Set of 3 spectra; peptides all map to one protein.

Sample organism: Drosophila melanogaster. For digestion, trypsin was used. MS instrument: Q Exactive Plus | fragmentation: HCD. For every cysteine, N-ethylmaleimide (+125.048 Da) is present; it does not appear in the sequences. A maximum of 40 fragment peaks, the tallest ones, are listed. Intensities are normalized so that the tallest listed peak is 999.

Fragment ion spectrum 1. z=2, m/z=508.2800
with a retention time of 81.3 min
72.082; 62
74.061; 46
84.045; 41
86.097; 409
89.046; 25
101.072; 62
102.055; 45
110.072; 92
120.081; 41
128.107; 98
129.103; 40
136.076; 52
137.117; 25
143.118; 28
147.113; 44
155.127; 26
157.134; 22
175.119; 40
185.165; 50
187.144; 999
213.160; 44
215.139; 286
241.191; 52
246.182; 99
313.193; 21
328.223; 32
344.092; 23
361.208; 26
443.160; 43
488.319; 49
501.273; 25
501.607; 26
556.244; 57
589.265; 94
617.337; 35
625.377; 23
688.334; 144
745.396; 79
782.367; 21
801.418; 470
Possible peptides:
1. TIIVCDVK - firm
Assigned peaks:
72.082; 62 V immonium
74.061; 46 a1
84.045; 41 n/a
86.097; 409 L/I immonium
89.046; 25 n/a
101.072; 62 n/a
102.055; 45 n/a
110.072; 92 n/a
120.081; 41 n/a
128.107; 98 n/a
129.103; 40 y1-H2O
136.076; 52 n/a
137.117; 25 n/a
143.118; 28 n/a
147.113; 44 y1
155.127; 26 n/a
157.134; 22 n/a
175.119; 40 n/a
185.165; 50 internal-IV-CO
187.144; 999 a2
213.160; 44 internal-IV
215.139; 286 b2
241.191; 52 n/a
246.182; 99 y2
313.193; 21 n/a
328.223; 32 b3
344.092; 23 internal-CD
361.208; 26 y3
443.160; 43 internal-VCD
488.319; 49 n/a
501.273; 25 n/a
501.607; 26 n/a
556.244; 57 internal-IVCD
589.265; 94 y4
617.337; 35 n/a
625.377; 23 n/a
688.334; 144 y5
745.396; 79 n/a
782.367; 21 n/a
801.418; 470 y6

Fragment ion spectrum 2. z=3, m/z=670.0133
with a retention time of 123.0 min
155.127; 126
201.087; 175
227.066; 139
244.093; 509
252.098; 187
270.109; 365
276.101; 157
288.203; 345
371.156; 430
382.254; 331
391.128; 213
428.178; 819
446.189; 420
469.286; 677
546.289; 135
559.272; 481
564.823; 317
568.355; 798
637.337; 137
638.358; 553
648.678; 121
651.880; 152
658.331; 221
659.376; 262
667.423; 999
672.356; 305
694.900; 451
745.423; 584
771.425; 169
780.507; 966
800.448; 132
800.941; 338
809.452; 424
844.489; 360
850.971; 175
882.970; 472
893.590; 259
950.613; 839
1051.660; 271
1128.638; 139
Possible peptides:
1. DQM[Oxidation]QTLFGNIGKIEEIR - firm
Assigned peaks:
155.127; 126 n/a
201.087; 175 n/a
227.066; 139 b2-NH3
244.093; 509 b2
252.098; 187 n/a
270.109; 365 n/a
276.101; 157 n/a
288.203; 345 y2
371.156; 430 n/a
382.254; 331 n/a
391.128; 213 b3
428.178; 819 n/a
446.189; 420 n/a
469.286; 677 n/a
546.289; 135 y4
559.272; 481 n/a
564.823; 317 y10^2
568.355; 798 n/a
637.337; 137 n/a
638.358; 553 y11^2
648.678; 121 precursor-CH4SO^3
651.880; 152 n/a
658.331; 221 n/a
659.376; 262 y5
667.423; 999 n/a
672.356; 305 n/a
694.900; 451 y12^2
745.423; 584 y13^2
771.425; 169 n/a
780.507; 966 n/a
800.448; 132 y14-H2O^2
800.941; 338 y14-NH3^2
809.452; 424 y14^2
844.489; 360 y7
850.971; 175 y15-CH4SO^2
882.970; 472 y15^2
893.590; 259 n/a
950.613; 839 n/a
1051.660; 271 n/a
1128.638; 139 y10

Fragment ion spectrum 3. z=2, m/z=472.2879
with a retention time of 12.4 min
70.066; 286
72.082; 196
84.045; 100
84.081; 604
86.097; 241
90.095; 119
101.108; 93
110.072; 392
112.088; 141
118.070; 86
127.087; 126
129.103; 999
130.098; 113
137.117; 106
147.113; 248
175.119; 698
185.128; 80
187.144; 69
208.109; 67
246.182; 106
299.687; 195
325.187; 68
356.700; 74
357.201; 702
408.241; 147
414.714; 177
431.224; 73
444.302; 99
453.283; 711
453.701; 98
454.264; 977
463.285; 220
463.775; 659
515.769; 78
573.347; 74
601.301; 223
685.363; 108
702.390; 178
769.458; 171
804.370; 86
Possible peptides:
1. KIEEIRR - firm
Assigned peaks:
70.066; 286 n/a
72.082; 196 n/a
84.045; 100 E-H2O immonium
84.081; 604 K-NH3 immonium
86.097; 241 L/I immonium
90.095; 119 n/a
101.108; 93 a1
110.072; 392 n/a
112.088; 141 R-NH3 immonium
118.070; 86 n/a
127.087; 126 n/a
129.103; 999 n/a
130.098; 113 n/a
137.117; 106 n/a
147.113; 248 n/a
175.119; 698 y1
185.128; 80 n/a
187.144; 69 n/a
208.109; 67 n/a
246.182; 106 n/a
299.687; 195 n/a
325.187; 68 n/a
356.700; 74 n/a
357.201; 702 n/a
408.241; 147 y6^2
414.714; 177 n/a
431.224; 73 n/a
444.302; 99 y3
453.283; 711 n/a
453.701; 98 n/a
454.264; 977 n/a
463.285; 220 precursor-H2O^2
463.775; 659 precursor-NH3^2
515.769; 78 n/a
573.347; 74 y4
601.301; 223 n/a
685.363; 108 y5-NH3
702.390; 178 y5
769.458; 171 b6
804.370; 86 n/a

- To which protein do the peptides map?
  Splicing factor SRp54 (Srp54, O61646).

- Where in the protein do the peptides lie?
  DQMQTLFGNIGKIEEIR (22-38), KIEEIRR (158-164), TIIVCDVK (165-172).

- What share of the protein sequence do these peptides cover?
  Of 513 residues, they cover 32 (6%).